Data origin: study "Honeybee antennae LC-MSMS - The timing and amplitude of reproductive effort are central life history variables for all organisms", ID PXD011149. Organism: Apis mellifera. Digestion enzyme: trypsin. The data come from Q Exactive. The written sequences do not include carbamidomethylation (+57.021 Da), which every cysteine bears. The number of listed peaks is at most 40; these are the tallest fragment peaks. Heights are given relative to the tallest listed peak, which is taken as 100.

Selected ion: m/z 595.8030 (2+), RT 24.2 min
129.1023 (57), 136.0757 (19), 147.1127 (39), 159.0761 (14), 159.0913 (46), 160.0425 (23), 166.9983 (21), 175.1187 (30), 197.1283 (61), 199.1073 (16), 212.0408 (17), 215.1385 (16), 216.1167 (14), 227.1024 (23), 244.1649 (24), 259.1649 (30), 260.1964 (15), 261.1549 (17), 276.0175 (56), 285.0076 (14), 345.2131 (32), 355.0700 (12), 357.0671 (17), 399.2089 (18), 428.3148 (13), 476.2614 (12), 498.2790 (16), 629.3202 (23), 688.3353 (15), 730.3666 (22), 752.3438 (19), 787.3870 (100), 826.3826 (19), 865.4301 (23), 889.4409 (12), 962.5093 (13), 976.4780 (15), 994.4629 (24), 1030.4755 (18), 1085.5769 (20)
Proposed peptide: VPELYEDPTK
P(correct): 99%
Calculated mass: 1189.5867 Da; Mass error: +4.0 ppm; Explained intensity: 27%; Bonds covered: 5 of 9; Protein: Uncharacterized protein LOC113218812 isoform X1 (LOC113218812, A0A7M7L734); Residues: 320-329; Species: Apis mellifera; Neutral mass: 1189.591 Da
Peak annotations:
* 197.13 = b2
* 129.10 = y1-18
* 147.11 = y1
* 345.21 = y3
* 994.46 = y8
* 865.43 = y7
* 136.08 = Y immonium
* 752.34 = y6